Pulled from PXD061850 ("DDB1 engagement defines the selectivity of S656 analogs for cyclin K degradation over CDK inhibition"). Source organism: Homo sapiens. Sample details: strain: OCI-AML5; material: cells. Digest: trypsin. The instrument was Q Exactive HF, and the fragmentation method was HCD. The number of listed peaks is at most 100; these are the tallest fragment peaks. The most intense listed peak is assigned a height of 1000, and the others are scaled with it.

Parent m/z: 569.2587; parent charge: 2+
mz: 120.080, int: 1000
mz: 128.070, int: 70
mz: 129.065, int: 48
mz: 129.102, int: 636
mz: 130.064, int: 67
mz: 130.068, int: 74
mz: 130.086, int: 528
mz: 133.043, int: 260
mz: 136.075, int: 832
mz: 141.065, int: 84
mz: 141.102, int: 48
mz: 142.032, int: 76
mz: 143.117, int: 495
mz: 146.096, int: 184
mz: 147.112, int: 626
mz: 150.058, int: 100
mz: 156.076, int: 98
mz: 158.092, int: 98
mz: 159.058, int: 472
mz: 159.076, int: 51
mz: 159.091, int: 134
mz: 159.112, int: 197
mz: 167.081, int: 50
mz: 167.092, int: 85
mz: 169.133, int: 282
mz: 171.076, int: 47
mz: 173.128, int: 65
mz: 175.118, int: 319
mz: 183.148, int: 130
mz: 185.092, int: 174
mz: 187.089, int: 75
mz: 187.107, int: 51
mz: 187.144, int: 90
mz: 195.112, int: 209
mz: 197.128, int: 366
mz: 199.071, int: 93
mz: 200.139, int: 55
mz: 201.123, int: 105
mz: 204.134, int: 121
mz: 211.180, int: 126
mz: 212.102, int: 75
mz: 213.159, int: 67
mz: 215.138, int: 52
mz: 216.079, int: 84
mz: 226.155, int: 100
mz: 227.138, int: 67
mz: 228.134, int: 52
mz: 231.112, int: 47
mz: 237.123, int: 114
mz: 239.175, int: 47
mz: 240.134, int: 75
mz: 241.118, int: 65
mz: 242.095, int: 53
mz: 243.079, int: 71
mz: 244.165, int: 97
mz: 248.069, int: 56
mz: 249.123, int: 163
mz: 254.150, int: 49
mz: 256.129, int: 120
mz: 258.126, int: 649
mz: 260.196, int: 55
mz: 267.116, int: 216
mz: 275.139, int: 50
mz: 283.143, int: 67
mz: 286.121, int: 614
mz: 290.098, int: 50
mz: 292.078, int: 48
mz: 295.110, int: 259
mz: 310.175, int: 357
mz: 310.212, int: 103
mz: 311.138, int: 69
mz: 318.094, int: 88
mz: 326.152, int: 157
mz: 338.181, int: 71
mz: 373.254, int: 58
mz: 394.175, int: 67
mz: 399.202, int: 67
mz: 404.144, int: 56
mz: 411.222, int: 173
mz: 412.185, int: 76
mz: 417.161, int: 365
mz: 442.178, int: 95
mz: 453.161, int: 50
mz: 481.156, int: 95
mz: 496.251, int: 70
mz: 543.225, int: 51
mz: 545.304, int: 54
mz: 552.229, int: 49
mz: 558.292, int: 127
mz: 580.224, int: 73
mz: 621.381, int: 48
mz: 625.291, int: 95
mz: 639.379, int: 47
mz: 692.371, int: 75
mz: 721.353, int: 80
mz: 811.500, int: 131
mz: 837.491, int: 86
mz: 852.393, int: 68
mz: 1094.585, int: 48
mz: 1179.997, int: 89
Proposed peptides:
- [+26.0157]-VC[+57.0215]MYFTYK [0.90]
Monoisotopic mass: 1136.5035 Da
Matched intensity: 44%
Cleavages seen: 6 of 7
Species: Homo sapiens
Observed mass: 1136.503 Da
Residues the ladder does not order: V1-C2
Interpreted peaks: 147.112: y(1), 310.175: y(2), 411.222: y(3), 558.292: y(4), 721.353: y(5), 852.393: y(6), 286.121: b(2), 417.161: b(3), 580.224: b(4), 129.102: y(1)-H2O, 130.086: y(1)-NH3, 258.126: a(2), 552.229: a(4), 394.175: int YFT-H2O, 412.185: int YFT, 442.178: int MYF, 543.225: int MYFT, 120.080: imm. F, 133.043: imm. C(cam), 136.075: imm. Y